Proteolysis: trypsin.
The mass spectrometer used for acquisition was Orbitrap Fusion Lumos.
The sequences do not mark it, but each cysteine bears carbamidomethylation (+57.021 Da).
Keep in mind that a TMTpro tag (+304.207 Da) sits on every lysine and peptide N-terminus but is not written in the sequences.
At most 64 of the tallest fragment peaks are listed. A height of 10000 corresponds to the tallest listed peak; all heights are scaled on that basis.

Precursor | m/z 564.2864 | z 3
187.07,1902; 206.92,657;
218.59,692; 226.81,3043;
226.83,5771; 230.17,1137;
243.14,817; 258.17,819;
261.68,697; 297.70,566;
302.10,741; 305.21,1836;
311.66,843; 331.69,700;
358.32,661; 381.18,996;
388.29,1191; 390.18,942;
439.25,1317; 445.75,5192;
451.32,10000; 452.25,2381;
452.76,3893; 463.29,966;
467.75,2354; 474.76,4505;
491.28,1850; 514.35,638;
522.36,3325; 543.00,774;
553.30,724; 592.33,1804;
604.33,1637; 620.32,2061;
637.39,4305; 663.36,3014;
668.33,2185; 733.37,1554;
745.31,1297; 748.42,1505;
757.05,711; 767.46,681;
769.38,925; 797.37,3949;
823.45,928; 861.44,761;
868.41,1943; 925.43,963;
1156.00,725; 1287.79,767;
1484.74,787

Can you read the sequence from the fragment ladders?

The neutral mass calculated from the precursor m/z 564.2864 and charge 3+ is 1689.837 Da.

The y ladder begins at 19.018 (water plus a proton) and is read from the C-terminus:
y1 451.32: +432.30 = K(+304.21)
y2 522.36: +71.04 = A
y3 637.39: +115.03 = D
y 823.45: +186.06 = perhaps W, or A + D, or E + G (order unknown)
Interval from the last y ion to the full peptide (MH+): 867.39 = residues left unassigned

The b ions, taken from the N-terminus, build up from a proton (1.007):
b1 452.25: +451.24 = M(+15.99) with the terminal +304.21
b2 553.30: +101.05 = T
b3 668.33: +115.03 = D
b4 797.37: +129.04 = E
b5 868.41: +71.04 = A
b6 925.43: +57.02 = G

The complement of y 637.39 lies 129.03 from b 925.43: E

The sequence assigned to this spectrum is M(ox)TDEAGEDAK, and its computed mass is 1689.838 Da.

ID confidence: 0.99
Identified fragments:
451.32 → y1+
637.39 → y3+
797.37 → b4+
522.36 → y2+
452.25 → b1+
668.33 → b3+
868.41 → b5+
305.21 → intact tag
604.33 → b3-CH4SO+
733.37 → b4-CH4SO+
748.42 → y4-H2O+
925.43 → b6+
823.45 → y5+
769.38 → a4+
302.10 → int(GED)
553.30 → b2+
261.68 → y2++